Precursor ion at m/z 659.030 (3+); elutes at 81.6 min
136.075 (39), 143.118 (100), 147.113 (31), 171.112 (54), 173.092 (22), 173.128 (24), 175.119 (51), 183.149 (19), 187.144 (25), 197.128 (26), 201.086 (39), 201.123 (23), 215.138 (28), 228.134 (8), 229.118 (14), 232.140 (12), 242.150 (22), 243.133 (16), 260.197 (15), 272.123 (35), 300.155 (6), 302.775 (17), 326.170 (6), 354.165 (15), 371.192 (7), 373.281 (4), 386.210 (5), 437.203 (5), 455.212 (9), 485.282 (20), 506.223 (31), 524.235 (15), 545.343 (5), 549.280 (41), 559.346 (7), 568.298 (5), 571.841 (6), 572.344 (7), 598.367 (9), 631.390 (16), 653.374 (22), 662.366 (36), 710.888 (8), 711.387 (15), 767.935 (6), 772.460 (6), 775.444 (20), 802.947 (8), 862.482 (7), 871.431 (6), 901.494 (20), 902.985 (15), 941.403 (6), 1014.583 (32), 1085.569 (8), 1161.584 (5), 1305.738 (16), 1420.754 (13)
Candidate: AVAEALN(+0.98)YKLENVADLLK
Estimated confidence: confident, 99%
Not ruled out: none
Mods: deamidation on N7
Calculated mass: 1974.0674 Da
Stretches of unproven order: A1-V2, A5-L6, N12-V13, A14-D15
Annotated peaks:
immonium Y: 136.075
a2: 143.118
y1: 147.113
b2: 171.112
internal AE-CO: 173.092
y3++: 187.144
internal AE: 201.086
internal LN(+0.98)-CO: 201.123
internal LE-CO: 215.138
internal LN(+0.98): 229.118
b3: 242.150
internal LE: 243.133
y2: 260.197
internal AEA: 272.123
internal VAE: 300.155
b4: 371.192
y3: 373.281
y5: 559.346
y10++: 571.841
y10++ isotope: 572.344
y11++: 653.374
y12++: 710.888
y7: 772.460
y14++: 802.947
y8: 901.494
y16++: 902.985
y9: 1014.583
y11: 1305.738
y12: 1420.754

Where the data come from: Digestion was done with trypsin. The experiment used Q Exactive as its mass spectrometer.